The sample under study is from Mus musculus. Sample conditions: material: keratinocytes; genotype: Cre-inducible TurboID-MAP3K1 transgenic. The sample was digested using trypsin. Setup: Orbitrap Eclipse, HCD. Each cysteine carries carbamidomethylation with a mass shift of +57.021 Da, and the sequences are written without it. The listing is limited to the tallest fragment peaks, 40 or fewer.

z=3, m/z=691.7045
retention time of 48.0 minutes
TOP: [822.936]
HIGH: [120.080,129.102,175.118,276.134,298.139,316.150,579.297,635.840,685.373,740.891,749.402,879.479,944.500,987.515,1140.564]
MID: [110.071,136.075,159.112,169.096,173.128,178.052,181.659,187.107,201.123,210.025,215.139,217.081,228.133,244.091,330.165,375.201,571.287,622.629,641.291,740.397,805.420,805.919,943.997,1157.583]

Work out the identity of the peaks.
822.936 -> y13^2; 685.373 -> y11^2; 749.402 -> y12^2; 298.139 -> b3-18; 987.515 -> y16^2; 635.840 -> y10^2; 579.297 -> y9^2; 944.500 -> y15^2 iso1; 879.479 -> y14^2; 120.080 -> imm F; 740.891 -> y12-17^2; 175.118 -> y1; 276.134 -> internal-FQ; 316.150 -> b3; 1140.564 -> y9-17; 1157.583 -> y9; 187.107 -> b2; 169.096 -> b2-18; 943.997 -> y15^2; 159.112 -> a2; 375.201 -> internal-FQV; 330.165 -> internal-SEI; 740.397 -> y12-18^2; 217.081 -> internal-SE; 228.133 -> internal-QV

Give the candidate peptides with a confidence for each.
VSEIFQVLPETEQEIRR
Assignment confidence: high, 99%